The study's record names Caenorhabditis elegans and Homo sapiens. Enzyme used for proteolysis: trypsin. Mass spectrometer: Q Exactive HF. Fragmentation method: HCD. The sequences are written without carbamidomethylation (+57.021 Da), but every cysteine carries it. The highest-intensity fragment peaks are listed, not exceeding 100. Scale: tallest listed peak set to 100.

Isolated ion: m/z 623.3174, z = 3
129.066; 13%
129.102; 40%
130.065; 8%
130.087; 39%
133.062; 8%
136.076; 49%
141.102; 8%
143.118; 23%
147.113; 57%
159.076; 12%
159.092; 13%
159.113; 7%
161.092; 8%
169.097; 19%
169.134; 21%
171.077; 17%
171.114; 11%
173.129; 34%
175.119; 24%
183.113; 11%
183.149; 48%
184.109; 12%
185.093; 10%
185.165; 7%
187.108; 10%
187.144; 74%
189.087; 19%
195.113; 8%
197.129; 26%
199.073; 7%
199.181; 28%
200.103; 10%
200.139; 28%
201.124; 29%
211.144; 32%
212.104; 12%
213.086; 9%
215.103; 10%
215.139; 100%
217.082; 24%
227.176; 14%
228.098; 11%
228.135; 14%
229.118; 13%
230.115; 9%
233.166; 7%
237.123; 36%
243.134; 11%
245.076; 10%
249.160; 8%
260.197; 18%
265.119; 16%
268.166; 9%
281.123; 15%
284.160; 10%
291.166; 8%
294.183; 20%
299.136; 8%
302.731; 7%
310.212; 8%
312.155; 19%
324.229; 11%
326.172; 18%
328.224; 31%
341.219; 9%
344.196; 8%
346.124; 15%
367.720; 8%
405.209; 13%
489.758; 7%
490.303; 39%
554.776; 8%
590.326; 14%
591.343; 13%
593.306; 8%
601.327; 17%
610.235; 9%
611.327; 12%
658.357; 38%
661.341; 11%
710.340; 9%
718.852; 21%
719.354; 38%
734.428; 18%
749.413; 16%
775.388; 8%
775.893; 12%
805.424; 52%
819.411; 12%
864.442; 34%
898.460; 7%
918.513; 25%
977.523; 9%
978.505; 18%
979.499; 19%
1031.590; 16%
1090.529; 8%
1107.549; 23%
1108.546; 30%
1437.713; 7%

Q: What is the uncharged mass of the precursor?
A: Neutral mass = 3 × (m/z − 1.00728) = 1866.930 Da.

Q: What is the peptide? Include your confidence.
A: TYTDEIAPIDSATPVFK - secure

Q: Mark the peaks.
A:
147.113  y1
136.076  Imm-Y
129.102  y1-H2O
490.303  y4
130.087  y1-NH3
237.123  a2
864.442  y8
197.129  y3²⁺
294.183  y2
265.119  b2
749.413  y7
591.343  y5
977.523  y9
610.235  b5
Likely co-fragmented peptide: TLLLFGPVNSGK, charge 2, m/z 623.37; its peaks: b2 215.139, y3 291.166, b3 328.224, y4 405.209, y6 601.327, y8 805.424, y10 1031.590